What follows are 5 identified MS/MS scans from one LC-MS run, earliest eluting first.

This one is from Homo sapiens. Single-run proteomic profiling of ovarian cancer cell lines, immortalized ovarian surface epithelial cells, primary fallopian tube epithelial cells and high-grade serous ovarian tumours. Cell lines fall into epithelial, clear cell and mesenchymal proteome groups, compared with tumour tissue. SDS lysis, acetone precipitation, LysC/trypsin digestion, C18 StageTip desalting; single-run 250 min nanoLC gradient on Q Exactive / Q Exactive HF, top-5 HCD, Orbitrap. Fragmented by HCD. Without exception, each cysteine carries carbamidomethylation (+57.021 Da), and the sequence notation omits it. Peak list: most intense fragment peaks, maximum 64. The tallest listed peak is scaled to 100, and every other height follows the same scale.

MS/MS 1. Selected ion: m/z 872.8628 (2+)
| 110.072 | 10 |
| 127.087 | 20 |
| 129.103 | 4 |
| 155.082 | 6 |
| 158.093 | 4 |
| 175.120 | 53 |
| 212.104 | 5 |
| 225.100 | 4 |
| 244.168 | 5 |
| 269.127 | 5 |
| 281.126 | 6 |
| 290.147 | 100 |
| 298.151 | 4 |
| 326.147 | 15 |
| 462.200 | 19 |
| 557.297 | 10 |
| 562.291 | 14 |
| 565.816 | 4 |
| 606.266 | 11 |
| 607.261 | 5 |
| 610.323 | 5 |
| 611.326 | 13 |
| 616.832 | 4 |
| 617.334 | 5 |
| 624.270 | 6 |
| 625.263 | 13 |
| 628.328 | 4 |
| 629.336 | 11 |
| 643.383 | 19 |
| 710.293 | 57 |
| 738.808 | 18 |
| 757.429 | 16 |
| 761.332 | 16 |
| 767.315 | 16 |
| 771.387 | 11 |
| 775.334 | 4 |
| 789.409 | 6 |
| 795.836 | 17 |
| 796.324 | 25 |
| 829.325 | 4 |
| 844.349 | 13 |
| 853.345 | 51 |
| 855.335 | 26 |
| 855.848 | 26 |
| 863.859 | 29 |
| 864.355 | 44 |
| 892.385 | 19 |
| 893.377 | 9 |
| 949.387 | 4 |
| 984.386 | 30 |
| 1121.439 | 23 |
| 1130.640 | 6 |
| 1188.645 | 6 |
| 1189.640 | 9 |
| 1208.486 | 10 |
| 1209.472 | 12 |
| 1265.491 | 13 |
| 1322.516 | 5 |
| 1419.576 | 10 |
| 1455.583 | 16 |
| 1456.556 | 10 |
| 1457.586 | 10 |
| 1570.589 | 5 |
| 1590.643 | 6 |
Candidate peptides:
1. GPGGGPGGSHMGGNYGDDR (secure, 99%)
Formula: C69H101N25O27S
Peak assignments: 110.072: H immonium, 127.087: a2, 155.082: b2, 158.093: y1-NH3, 175.120: y1, 212.104: b3, 225.100: internal SH, 269.127: b4, 290.147: y2, 298.151: a5, 326.147: b5, 462.200: y4, 606.266: b9-H2O, 624.270: b9, 625.263: y5, 710.293: y14++, 738.808: y15++, 761.332: b10, 767.315: y16++, 795.836: y17++, 796.324: y7, 844.349: y18++, 853.345: y8, 863.859: precursor-H2O++, 864.355: precursor-NH3++, 892.385: b11, 949.387: b12, 984.386: y9, 1121.439: y10, 1208.486: y11, 1265.491: y12, 1322.516: y13, 1419.576: y14, 1455.583: b17, 1570.589: b18, 1590.643: y17

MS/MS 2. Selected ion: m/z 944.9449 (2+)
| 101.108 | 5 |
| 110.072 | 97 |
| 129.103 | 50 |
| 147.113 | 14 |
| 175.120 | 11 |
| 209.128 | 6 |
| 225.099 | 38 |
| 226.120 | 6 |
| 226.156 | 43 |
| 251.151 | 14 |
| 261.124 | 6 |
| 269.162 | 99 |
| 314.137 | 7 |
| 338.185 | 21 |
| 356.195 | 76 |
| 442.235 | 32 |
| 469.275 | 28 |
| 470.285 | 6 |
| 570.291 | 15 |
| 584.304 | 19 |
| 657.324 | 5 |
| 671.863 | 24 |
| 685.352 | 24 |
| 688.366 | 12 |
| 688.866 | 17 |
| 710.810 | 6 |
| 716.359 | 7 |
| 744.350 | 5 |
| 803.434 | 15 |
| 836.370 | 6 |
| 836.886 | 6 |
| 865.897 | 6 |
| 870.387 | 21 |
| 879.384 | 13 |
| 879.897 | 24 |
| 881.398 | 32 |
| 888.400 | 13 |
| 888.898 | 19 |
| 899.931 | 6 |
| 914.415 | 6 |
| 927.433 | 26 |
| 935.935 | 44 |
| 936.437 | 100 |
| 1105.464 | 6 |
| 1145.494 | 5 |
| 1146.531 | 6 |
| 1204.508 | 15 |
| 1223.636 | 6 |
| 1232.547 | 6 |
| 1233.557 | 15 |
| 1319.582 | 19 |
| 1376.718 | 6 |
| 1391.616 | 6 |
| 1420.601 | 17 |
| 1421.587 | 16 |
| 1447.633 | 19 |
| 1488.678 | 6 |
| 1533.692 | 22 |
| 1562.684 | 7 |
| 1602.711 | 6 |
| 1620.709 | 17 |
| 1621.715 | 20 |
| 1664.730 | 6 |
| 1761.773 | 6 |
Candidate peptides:
1. KPTDGASSSNCVTDISHL (secure, 99%)
Formula: C76H125N23O31S
Peak assignments: 101.108: a1, 110.072: H immonium, 209.128: b2-NH3, 225.099: internal SH, 226.156: b2, 251.151: y2-H2O, 269.162: y2, 314.137: internal PTD, 338.185: y3-H2O, 356.195: y3, 442.235: b4, 469.275: y4, 570.291: b6, 584.304: y5, 657.324: b7, 685.352: y6, 710.810: b14++, 716.359: a8, 744.350: b8, 870.387: b17-H2O++, 879.384: b17++, 927.433: b10-H2O, 935.935: precursor-H2O++, 936.437: precursor-NH3++, 1105.464: b11, 1204.508: b12, 1232.547: y11, 1319.582: y12, 1420.601: b14, 1447.633: y14, 1533.692: b15, 1562.684: y15, 1602.711: b16-H2O, 1620.709: b16, 1621.715: b16 13C

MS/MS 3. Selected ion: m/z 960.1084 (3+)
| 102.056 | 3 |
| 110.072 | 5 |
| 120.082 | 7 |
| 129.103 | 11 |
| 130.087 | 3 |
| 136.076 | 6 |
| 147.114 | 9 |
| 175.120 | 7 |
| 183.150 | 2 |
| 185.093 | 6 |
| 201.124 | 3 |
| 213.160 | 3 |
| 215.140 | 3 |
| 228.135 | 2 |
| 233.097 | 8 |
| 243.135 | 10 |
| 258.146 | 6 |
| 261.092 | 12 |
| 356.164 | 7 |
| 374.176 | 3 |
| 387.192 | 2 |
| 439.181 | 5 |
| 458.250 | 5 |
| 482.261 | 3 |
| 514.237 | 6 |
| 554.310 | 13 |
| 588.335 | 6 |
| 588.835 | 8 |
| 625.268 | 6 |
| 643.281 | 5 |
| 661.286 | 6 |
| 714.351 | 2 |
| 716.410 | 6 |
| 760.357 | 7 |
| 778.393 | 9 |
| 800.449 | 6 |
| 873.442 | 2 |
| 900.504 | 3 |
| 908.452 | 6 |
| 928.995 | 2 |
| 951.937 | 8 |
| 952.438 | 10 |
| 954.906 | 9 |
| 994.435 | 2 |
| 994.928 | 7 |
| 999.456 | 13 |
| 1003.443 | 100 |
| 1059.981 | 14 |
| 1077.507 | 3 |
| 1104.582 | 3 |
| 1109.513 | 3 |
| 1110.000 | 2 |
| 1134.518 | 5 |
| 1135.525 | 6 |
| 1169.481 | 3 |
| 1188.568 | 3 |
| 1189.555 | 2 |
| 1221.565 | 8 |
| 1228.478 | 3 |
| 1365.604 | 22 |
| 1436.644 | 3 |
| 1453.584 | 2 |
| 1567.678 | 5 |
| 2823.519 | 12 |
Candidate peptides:
1. EMLESAVLPPEDMSQSGPSGSHPQ(deam)GPRG (probable, 90%)
Formula: C119H188N34O45S2
Peak assignments: 102.056: a1, 110.072: H immonium, 185.093: internal PS, 213.160: internal VL, 215.140: internal LE-CO, 233.097: a2, 243.135: internal LE, 258.146: internal SAV, 261.092: b2, 356.164: b3-H2O, 374.176: b3, 439.181: internal PPED, 643.281: b6-H2O, 661.286: b6, 760.357: b7, 873.442: b8, 954.906: y19++, 994.435: y20-H2O++, 994.928: y20-NH3++, 1003.443: y20++, 1059.981: y21++, 1077.507: y11, 1109.513: y22++, 1134.518: y12, 1135.525: y12 13C, 1188.568: y24++, 1221.565: y13, 1436.644: y15, 1567.678: y16

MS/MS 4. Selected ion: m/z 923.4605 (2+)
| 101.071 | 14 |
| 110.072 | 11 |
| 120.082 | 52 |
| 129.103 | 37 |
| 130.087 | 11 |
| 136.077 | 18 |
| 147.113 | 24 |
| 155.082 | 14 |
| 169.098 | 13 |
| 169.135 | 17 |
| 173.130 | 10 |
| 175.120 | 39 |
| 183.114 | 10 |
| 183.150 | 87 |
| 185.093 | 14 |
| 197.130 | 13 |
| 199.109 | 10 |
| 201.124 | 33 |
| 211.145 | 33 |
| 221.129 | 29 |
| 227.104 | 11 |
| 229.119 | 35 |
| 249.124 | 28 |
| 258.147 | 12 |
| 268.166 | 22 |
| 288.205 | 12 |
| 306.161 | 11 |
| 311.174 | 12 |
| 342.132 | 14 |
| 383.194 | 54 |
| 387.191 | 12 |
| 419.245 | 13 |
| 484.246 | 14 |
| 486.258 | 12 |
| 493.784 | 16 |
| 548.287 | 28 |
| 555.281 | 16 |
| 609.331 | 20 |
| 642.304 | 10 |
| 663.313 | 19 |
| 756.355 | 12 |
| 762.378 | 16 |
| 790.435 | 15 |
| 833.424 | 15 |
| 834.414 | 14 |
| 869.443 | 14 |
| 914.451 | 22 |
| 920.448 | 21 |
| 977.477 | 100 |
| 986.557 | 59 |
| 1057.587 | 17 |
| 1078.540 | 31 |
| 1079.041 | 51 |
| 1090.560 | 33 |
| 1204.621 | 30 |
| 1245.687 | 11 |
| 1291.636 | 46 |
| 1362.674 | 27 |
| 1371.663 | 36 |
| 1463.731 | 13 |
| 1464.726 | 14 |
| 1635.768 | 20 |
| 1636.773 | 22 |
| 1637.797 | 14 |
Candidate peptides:
1. PLGDTASNLGSAVDELMR (secure, 99%)
Formula: C76H128N22O29S
Peak assignments: 175.120: y1, 183.150: a2, 211.145: b2, 258.147: internal LGS, 268.166: b3, 306.161: y2, 383.194: b4, 387.191: internal LGDT, 419.245: y3, 484.246: b5, 548.287: y4, 555.281: b6, 642.304: b7, 663.313: y5, 756.355: b8, 762.378: y6, 833.424: y7, 869.443: b9, 914.451: precursor-H2O++, 920.448: y8, 977.477: y9, 1090.560: y10, 1291.636: y12, 1362.674: y13, 1463.731: y14, 1464.726: y14 13C, 1635.768: y16, 1636.773: y16 13C

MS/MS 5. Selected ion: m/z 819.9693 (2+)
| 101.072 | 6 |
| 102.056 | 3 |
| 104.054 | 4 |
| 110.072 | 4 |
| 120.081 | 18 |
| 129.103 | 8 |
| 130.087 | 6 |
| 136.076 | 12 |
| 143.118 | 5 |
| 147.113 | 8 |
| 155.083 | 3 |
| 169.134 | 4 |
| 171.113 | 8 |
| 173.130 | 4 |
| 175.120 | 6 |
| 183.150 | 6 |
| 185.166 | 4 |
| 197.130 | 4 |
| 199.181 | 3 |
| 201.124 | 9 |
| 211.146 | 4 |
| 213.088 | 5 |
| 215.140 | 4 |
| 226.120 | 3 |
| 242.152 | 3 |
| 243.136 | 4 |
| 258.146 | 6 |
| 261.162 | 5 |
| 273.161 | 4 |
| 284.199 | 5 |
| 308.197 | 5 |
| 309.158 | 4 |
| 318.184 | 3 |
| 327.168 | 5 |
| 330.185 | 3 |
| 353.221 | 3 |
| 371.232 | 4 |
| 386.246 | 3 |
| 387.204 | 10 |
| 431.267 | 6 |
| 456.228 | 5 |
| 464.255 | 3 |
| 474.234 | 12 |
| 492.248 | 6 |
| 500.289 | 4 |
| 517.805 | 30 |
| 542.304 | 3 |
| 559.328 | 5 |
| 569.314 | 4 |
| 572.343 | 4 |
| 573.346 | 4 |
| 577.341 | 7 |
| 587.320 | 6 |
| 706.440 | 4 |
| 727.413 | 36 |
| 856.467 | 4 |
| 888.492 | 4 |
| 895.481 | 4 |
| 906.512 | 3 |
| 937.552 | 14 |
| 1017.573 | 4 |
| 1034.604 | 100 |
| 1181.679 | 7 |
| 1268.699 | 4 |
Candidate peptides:
1. LGLSSFPPLPGAAGNLK (secure, 99%)
Formula: C76H123N19O21
Peak assignments: 120.081: F immonium, 129.103: y1-H2O, 130.087: y1-NH3, 143.118: a2, 147.113: y1, 155.083: internal PG, 171.113: b2, 173.130: internal LS-CO, 183.150: internal PL-CO, 201.124: internal LS, 211.146: internal PL, 226.120: internal PGA, 258.146: internal GLS, 284.199: b3, 308.197: internal PPL, 353.221: b4-H2O, 371.232: b4, 431.267: y4, 517.805: y11++, 573.346: y6, 587.320: b6-H2O, 727.413: y8, 937.552: y10, 1017.573: y11-NH3, 1034.604: y11, 1181.679: y12, 1268.699: y13